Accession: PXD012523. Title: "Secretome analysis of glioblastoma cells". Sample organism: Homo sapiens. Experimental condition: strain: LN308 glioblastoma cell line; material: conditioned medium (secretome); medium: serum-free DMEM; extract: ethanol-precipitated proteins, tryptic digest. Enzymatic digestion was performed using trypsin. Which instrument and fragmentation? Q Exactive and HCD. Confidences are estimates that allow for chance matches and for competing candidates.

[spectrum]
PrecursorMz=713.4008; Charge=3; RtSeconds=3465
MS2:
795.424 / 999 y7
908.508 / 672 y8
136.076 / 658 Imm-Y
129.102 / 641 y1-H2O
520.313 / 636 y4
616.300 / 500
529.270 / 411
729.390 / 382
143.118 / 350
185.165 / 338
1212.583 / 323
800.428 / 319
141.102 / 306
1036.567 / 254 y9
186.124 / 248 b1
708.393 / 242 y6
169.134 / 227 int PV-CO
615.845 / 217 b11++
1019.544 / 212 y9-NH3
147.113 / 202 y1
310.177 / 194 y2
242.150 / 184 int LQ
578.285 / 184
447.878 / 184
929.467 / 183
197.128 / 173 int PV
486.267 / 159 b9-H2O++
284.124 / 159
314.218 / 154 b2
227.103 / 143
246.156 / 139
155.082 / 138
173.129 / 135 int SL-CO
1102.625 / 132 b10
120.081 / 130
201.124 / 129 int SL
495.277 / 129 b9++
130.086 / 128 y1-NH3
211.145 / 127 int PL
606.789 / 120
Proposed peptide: (cam)-KKPVAGTYSLQISSTPLYK
Posterior probability: 70%
Lower-ranked matches: K(cam)KPVAGTYSLQISSTPLYK - 15%; KK(cam)PVAGTYSLQISSTPLYK - 5%
Too few site-determining ions to place the modification firmly.
From protein: Fibrillin-1 (FBN1, P35555)
Taxon: Homo sapiens
Neutral mass: 2137.181 Da